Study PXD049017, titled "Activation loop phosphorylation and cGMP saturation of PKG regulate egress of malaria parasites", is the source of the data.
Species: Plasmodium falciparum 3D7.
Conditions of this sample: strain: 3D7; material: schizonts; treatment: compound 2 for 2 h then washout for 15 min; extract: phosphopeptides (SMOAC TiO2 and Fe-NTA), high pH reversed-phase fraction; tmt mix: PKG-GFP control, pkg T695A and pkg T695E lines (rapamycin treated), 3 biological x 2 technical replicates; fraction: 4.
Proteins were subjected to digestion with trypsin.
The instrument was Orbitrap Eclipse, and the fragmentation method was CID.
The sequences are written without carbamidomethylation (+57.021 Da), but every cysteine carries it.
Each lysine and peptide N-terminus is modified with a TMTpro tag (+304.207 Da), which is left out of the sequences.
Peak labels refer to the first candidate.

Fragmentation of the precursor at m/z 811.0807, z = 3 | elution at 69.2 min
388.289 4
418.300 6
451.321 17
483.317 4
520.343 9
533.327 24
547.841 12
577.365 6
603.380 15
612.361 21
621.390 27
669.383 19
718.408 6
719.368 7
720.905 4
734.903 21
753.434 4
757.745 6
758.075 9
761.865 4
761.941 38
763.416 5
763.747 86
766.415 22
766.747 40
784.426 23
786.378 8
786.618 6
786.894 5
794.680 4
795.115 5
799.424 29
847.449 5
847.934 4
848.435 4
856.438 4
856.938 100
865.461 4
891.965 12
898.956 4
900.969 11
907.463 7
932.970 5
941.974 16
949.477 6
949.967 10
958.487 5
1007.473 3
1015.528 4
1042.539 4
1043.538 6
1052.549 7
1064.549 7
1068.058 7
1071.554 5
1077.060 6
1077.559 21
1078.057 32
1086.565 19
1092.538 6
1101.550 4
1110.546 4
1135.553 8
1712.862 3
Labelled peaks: 418.300 = b1, 451.321 = y1, 483.317 = b3^2, 520.343 = y2-H3PO4, 533.327 = b2, 547.841 = b4^2, 612.361 = b5^2, 621.390 = y3-H3PO4, 669.383 = b6^2, 719.368 = y3, 734.903 = b7^2, 799.424 = b8^2, 847.934 = b9-H2O^2, 848.435 = b9-H2O^2 M+1, 856.938 = b9^2, 865.461 = y5-H3PO4, 898.956 = b10-NH3^2, 900.969 = y10-H3PO4^2, 907.463 = b10^2, 941.974 = b11-H3PO4^2, 949.967 = y10^2, 958.487 = y11-H3PO4^2, 1007.473 = y11^2, 1110.546 = y7-H3PO4, 1712.862 = b9
Likeliest peptide: IDKEENMEDTS[Phospho]K, probability 0.98
Chemical formula: C81[13C]21H171N18[15N]6O38PS
Theoretical neutral mass: 2430.2171 Da
Share of listed intensity explained: 44%
Cleavages seen: 11 of 11
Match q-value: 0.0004
From protein: 26S proteasome regulatory subunit RPN10, putative (PF3D7_0807800, Q8IAR6)
Organism: Plasmodium falciparum
Precursor neutral mass: 2430.220 Da
Stretches of unproven order: none